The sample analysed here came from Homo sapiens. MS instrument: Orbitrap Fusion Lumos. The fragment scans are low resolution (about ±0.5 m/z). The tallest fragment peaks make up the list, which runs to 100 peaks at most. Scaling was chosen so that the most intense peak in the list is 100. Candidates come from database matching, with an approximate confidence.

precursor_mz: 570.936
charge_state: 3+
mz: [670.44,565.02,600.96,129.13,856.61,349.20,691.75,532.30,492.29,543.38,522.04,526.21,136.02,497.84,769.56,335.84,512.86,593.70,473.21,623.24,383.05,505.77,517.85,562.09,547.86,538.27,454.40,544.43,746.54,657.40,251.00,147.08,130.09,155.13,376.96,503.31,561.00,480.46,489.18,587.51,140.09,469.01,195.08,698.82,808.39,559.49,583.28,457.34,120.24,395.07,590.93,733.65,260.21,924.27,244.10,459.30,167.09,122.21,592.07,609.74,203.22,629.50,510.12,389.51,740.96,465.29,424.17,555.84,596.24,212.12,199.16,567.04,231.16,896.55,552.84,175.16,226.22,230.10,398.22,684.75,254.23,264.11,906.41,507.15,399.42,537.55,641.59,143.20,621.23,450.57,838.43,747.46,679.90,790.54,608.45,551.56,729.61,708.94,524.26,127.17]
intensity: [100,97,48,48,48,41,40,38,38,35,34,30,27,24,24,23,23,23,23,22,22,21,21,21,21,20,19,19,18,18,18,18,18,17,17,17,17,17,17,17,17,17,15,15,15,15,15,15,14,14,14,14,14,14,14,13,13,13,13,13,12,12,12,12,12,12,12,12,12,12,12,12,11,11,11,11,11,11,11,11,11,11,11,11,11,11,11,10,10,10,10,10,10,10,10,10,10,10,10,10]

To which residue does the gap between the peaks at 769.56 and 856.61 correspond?
Measured gap 87.05 versus residue mass 87.03: a match to serine (S).

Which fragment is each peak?
129.13 y1-H2O+
147.08 y1+
203.22 a2+
231.16 b2+
260.21 y2+
398.22 b3+
454.40 y4+
543.38 y10++
583.28 y5+
600.96 y11++
629.50 b11++ or b6-H3PO4+
670.44 y6+
740.96 y13++
769.56 y7+
856.61 y8+

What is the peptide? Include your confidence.
ETS[+79.9663]LDTKSVSEGHLK
Assignment confidence: very likely
Other candidates: n/a

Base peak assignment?
The m/z 670.44 peak is y6+, meaning the last 6 residues (SEGHLK), charge 1+.

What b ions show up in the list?
b2 and b3.

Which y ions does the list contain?
y1, y2, y4, y5, y6, y7, y8, y10, y11 and y13.

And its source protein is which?
Glial fibrillary acidic protein (GFAP, P14136), residues 391 to 405.